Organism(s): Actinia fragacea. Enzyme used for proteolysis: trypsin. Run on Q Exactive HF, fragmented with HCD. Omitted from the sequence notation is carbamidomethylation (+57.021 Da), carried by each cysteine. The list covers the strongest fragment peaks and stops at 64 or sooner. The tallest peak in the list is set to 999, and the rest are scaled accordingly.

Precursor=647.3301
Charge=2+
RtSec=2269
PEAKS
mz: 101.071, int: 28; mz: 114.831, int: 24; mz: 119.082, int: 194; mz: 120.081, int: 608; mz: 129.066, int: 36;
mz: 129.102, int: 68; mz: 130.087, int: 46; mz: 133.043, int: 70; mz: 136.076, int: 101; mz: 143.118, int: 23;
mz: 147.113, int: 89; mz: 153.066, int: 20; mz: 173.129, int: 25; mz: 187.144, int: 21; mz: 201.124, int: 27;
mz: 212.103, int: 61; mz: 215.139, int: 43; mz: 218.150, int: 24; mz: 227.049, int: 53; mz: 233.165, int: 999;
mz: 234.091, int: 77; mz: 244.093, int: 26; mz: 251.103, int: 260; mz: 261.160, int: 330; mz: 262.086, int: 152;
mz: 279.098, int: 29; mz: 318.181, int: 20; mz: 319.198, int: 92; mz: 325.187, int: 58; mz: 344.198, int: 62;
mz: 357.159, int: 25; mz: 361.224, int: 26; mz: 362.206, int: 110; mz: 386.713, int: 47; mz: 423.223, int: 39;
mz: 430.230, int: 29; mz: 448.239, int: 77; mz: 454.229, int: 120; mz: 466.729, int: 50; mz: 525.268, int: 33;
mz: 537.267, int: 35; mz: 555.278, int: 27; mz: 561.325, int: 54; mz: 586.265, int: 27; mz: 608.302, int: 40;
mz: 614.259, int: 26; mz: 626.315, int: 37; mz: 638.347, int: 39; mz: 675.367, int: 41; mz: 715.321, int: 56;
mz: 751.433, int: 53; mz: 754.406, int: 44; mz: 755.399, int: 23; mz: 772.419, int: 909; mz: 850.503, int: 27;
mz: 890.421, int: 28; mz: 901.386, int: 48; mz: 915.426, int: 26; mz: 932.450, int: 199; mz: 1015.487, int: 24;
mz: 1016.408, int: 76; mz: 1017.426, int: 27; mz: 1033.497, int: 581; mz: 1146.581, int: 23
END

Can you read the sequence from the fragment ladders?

For precursor m/z 647.3301 and charge 2+: neutral mass 1292.646 Da.

y series, read from the C-terminus, beginning at water plus a proton (19.018):
y1 147.113: +128.095 = K
y2 218.150: +71.037 = A
y3 319.198: +101.048 = T
y4 448.239: +129.041 = E
y5 561.325: +113.086 = L/I
y6 675.367: +114.042 = N
y7 772.419: +97.052 = P
y8 932.450: +160.031 = C(+57.02)
y9 1033.497: +101.047 = T
y10 1146.581: +113.084 = L/I
End of the y ladder to MH+: 147.07 = F

b ladder, read from the N-terminal end, beginning with a proton (1.007):
b2 261.160: +260.153 = a gap consistent with F + L/I
b3 362.206: +101.046 = T

Matched peptide: FITCPNLETAK. Calculated mass: 1292.643 Da. Telling L from I takes more than these masses.

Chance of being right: 99%
Assignments: a2 233.165 | y7 772.419 | imm F 120.081 | y9 1033.497 | b2 261.160 | y8 932.450 | int. TC 262.086 | int. PNLE 454.229 | b3 362.206 | y3 319.198 | y1 147.113 | int. TC-CO 234.091 | y4 448.239 | imm C(cam) 133.043 | y1-H2O 129.102 | b3-H2O 344.198 | int. PN 212.103 | int. PNL 325.187 | b6-H2O 715.321 | y5 561.325 | y8++ 466.729 | y7++ 386.713 | y1-NH3 130.087 | y7-H2O 754.406 | int. IT 215.139 | y6 675.367 | int. PNLETA 626.315 | y4-H2O 430.230 | y2-NH3 201.124 | int. PNLET 555.278 | y8-NH3 915.426 | y9-H2O 1015.487 | y2 218.150 | y10 1146.581 | y7-NH3 755.399 | int. IT-CO 187.144